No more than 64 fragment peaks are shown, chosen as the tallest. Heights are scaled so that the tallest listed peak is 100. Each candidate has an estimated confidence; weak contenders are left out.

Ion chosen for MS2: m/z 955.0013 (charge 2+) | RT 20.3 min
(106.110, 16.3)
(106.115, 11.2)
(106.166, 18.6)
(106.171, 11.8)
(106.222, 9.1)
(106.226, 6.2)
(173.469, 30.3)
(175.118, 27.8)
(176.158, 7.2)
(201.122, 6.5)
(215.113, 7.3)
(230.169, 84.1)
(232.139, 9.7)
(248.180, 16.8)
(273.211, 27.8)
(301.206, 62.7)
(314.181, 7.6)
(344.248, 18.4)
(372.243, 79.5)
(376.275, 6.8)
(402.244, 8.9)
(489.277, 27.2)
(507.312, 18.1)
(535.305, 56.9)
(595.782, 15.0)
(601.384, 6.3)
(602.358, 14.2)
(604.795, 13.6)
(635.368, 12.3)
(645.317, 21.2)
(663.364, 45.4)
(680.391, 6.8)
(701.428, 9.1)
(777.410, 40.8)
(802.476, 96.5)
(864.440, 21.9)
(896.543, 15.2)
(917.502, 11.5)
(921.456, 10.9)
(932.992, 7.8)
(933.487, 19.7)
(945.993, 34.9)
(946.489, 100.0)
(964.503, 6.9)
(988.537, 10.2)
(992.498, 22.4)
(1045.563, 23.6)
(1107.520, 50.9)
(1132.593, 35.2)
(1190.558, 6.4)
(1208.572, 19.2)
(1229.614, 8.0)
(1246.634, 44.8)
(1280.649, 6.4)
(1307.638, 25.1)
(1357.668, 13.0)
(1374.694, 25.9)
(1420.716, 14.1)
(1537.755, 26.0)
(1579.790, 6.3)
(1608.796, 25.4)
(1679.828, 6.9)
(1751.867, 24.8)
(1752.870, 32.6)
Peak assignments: 175.12 y1; 232.14 y2; 402.24 y4; 489.28 y5; 602.36 y6; 701.43 y7; 802.48 y8; 917.50 y9; 988.54 y10; 1045.56 y11; 1132.59 y12; 1246.63 y13; 1374.69 y14; 1537.76 y15; 1608.80 y16; 301.21 b1; 372.24 b2; 535.31 b3; 663.36 b4; 777.41 b5; 864.44 b6; 921.46 b7; 992.50 b8; 1107.52 b9; 1208.57 b10; 1307.64 b11; 1420.72 b12; 215.11 y2-NH3; 314.18 y3-NH3; 1229.61 y13-NH3; 1357.67 y14-NH3; 1190.56 b10-H2O; 273.21 a1; 344.25 a2; 507.31 a3; 635.37 a4; 964.50 a8; 945.99 p-H2O++; 946.49 p-NH3++; 201.12 int. TV; 230.17 intact tag
Plausible peptides:
#1 [+229.1629]-AAYQNSGADTVISAVGR (prob. 0.99)
Modifications: a TMT 6/10/11-plex tag on the N-terminus
Chemical formula: C78[13C]4H134N23[15N]O28
Calculated monoisotopic mass: 1907.9904 Da
Backbone bonds with an ion: 15 of 16
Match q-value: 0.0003
Taxon: Chaetomium thermophilum
Precursor neutral mass: 1907.988 Da
Order taken from the database: A14-V15

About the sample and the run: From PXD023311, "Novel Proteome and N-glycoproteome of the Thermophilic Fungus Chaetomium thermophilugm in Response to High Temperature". Material from Thermochaetoides thermophila was analysed. The protein sample was treated with trypsin for digestion. Fragmentation: HCD; instrument: Q Exactive Plus.